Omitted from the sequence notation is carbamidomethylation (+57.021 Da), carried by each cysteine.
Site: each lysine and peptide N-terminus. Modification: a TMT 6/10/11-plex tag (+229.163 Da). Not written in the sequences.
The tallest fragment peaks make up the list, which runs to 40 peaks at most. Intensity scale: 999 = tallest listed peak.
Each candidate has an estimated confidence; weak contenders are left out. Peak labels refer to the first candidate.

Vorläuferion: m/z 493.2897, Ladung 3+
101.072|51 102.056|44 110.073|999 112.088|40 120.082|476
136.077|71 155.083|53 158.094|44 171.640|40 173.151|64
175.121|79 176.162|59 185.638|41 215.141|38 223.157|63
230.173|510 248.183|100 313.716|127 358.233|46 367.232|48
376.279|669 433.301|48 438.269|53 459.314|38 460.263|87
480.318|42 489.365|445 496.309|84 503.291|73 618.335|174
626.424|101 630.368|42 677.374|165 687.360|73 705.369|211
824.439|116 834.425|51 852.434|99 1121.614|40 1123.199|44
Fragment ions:
102.056: imm. E
110.073: imm. H
120.082: imm. F
230.173: intact tag
313.716: y3^2
376.279: y1
460.263: b2
489.365: y2
618.335: b4
626.424: y3
677.374: a5
687.360: b5-H2O
705.369: b5
824.439: a6
834.425: b6-H2O
852.434: b6
Proposed peptides: {"TETGSFHIK": "99%"}
Formula: C61[13C]8H110N14[15N]2O19 | Theoretical neutral mass: 1476.8342 Da | Matched intensity: 77% | Bonds covered: 6 of 8 | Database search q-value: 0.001 | Source protein: Integrin beta-4 (Itgb4, A2A863) | Stretches of unproven order: T1-E2, T3-G4

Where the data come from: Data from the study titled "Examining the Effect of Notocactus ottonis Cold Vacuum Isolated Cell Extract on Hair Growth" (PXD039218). Digestion of the proteins employed trypsin. The mass spectrometer used was Q Exactive, with HCD as the fragmentation method.